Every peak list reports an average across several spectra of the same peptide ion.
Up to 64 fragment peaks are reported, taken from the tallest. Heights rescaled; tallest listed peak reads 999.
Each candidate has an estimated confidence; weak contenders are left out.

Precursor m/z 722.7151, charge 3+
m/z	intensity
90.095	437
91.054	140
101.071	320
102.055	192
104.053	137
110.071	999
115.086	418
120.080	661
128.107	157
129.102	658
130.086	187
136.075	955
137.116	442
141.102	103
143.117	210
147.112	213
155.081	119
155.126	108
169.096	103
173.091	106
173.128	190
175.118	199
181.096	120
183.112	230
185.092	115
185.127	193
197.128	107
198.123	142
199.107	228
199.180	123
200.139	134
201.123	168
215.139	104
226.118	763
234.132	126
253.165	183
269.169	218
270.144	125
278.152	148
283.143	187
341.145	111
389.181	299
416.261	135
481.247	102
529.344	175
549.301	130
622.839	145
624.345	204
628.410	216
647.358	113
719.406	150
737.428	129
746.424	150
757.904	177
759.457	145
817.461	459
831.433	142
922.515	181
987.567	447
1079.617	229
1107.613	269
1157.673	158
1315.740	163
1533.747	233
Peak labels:
- imm(Q), 101.071
- imm(F), 120.080
- imm(Y), 136.075
- y1-H2O, 137.116
- y1, 155.126
- a2, 173.128
- b2-H2O, 183.112
- b2, 201.123
- y2, 269.169
- DPQ internal, 341.145
- PQY internal, 389.181
- y4, 481.247
- y5, 647.358
- y6, 746.424
- y7, 817.461
- y9, 987.567
- y11, 1157.673
- y13, 1315.740
Call: VTDPQYFGTGLGIAVR(+10)PDNK(+8)
Probability: 0.99
Modifications: a heavy SILAC label on R16 and a heavy SILAC label on K20 | Theoretical neutral mass: 2165.1236 Da | Share of listed intensity explained: 35% | Cleavages seen: 10 of 19

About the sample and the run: Organism(s): Escherichia coli. The spectra were recorded with HCD fragmentation.